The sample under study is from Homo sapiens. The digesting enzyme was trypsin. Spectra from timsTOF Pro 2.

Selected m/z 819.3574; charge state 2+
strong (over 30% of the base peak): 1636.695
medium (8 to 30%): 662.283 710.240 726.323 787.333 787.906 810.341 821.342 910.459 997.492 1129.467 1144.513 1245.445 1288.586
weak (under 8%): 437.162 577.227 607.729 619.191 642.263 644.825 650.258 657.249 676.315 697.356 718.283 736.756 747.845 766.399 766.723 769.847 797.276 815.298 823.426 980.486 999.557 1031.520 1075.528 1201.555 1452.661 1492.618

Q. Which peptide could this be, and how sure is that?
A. ADYSGM[Oxidation]SSGSGLYAQK
Probability: 0.99

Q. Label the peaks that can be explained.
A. 910.459 = y9, 997.492 = y10, 810.341 = precursor-H2O++, 726.323 = y14++, 1288.586 = y13, 1144.513 = y11, 710.240 = b7-H2O, 1129.467 = b12, 797.276 = b8-H2O, 823.426 = y8, 437.162 = b4, 766.399 = y7, 1201.555 = y12, 815.298 = b8, 577.227 = b6-CH4SO, 980.486 = y10-NH3

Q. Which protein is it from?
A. Serpin B13 (SERPINB13, Q9UIV8), residues 314 to 329.

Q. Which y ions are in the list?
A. y7, y8, y9, y10, y11, y12, y13 and y14.